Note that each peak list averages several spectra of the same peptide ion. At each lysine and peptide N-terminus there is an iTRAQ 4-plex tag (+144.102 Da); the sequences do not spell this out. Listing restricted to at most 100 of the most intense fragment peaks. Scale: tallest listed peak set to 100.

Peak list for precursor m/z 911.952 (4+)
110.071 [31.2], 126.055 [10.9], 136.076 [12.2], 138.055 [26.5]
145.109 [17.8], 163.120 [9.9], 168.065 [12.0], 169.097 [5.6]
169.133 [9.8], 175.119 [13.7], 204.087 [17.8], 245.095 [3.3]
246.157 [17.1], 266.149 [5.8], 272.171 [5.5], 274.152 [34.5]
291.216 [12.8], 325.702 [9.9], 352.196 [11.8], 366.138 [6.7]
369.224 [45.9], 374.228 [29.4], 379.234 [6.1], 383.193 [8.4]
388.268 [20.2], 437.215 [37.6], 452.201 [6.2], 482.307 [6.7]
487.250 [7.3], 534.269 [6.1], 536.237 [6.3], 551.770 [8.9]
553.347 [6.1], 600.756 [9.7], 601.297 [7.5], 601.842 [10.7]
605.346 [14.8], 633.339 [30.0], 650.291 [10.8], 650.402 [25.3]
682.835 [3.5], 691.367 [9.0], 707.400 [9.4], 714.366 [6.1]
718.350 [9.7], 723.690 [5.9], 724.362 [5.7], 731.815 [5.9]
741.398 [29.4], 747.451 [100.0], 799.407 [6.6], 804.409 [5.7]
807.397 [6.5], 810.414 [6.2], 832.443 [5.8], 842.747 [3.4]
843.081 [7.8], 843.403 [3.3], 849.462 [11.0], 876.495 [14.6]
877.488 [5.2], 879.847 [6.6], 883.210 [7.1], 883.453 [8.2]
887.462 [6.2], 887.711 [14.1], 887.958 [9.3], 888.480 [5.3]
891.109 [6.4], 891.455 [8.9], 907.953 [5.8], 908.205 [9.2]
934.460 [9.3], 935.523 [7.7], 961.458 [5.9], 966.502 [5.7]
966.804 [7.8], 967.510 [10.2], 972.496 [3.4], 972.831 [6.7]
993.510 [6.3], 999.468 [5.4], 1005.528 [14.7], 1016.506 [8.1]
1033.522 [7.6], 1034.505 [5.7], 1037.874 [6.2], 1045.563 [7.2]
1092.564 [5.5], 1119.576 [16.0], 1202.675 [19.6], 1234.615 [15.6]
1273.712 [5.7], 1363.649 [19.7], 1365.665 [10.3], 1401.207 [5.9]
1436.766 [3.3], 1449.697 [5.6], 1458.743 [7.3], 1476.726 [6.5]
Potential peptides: {"EYPVPS[Phospho]LPTRQSPLQNHLEDNEEPPALPPR": "low, 45%", "EYPVPSLPTRQS[Phospho]PLQNHLEDNEEPPALPPR": "low, 45%", "EYPVPSLPT[Phospho]RQSPLQNHLEDNEEPPALPPR": "very low, 5%"}
Same sequence; the site is what is uncertain.
Peak labels for the first candidate: 110.071 = immonium H | 136.076 = immonium Y | 145.109 = intact tag | 169.097 = internal-PA | 175.119 = y(1) | 246.157 = a(1) | 266.149 = internal-PPA | 272.171 = y(2) | 274.152 = b(1) | 325.702 = y(6)++ | 352.196 = y(3)-NH3 | 369.224 = y(3) | 374.228 = y(7)++ | 379.234 = internal-PPAL | 437.215 = b(2) | 482.307 = y(4) | 534.269 = b(3) | 551.770 = y(10)-NH3++ | 553.347 = y(5) | 605.346 = a(4) | 633.339 = b(4) | 650.402 = y(6) | 682.835 = b(10)++ | 718.350 = y(19)+++ | 723.690 = b(17)+++ | 741.398 = b(12)-H3PO4++ | 747.451 = y(7) | 799.407 = b(6)-H3PO4 | 804.409 = b(19)+++ | 807.397 = y(14)++ | 842.747 = b(20)+++ | 843.081 = b(20)+++ iso1 | 843.403 = b(20)+++ iso2 | 876.495 = y(8) | 877.488 = y(8) iso1 | 887.462 = prec-H3PO4++++ | 887.711 = prec-H3PO4++++ iso1 | 887.958 = prec-H3PO4++++ iso2 | 966.804 = b(23)+++ | 967.510 = b(16)-H3PO4++ | 1005.528 = y(9) | 1016.506 = b(16)++ | 1033.522 = y(18)++ | 1119.576 = y(10) | 1234.615 = y(11) | 1363.649 = y(12) | 1449.697 = b(23)++ | 1458.743 = y(13)-H2O | 1476.726 = y(13)

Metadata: The sample material stems from Mus musculus. Fragmentation: HCD.